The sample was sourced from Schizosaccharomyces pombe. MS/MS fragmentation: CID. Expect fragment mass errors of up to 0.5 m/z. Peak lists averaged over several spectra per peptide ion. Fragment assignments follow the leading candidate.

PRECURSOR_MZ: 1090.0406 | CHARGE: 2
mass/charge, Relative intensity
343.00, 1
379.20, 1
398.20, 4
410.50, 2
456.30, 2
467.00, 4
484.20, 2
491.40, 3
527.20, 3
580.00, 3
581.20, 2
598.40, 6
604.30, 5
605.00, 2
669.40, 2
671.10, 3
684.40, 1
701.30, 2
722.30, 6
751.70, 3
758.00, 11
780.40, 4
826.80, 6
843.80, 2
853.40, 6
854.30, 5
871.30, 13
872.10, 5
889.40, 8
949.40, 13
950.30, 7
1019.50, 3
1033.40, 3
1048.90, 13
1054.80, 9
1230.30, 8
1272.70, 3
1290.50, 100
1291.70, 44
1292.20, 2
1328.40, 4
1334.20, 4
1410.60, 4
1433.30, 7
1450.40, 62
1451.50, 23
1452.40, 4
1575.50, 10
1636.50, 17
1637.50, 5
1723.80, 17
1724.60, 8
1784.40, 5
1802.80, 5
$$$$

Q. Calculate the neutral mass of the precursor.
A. That works out to 2178.067 Da: (m/z − 1.00728) × 2.

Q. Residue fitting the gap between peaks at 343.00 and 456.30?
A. That is a gap of 113.30, so it matches leucine or isoleucine (L/I) (residue mass 113.08).

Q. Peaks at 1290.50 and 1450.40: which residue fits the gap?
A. A difference of 159.90 is observed; it matches cysteine (C) with carbamidomethylation, residue mass 160.03.

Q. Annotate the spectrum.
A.
ion	m/z
y6	604.30
y9 +PTF	949.40
y12 +PED	1290.50
y13 +C[+57.0215]	1450.40
y14 +W	1636.50
y15 +S	1723.80
y19^2	1054.80
b4	343.00
b5 +L	456.30
b8 +SWC[+57.0215]	889.40
b11 +PED	1230.30
b14 +PTF	1575.50
y12-H2O	1272.70
y15-H2O^2	853.40
b8-H2O	871.30
b13-H2O	1410.60
a7	701.30
y9 M+1	950.30
y12 M+1	1291.70
y13 M+1	1451.50
y14 M+1	1637.50

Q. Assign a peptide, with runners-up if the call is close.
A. AALSLSWC[+57.0215]PEDPTFLLSSGK [very high]

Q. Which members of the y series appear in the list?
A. y6, y9, y12, y13, y14, y15 and y19.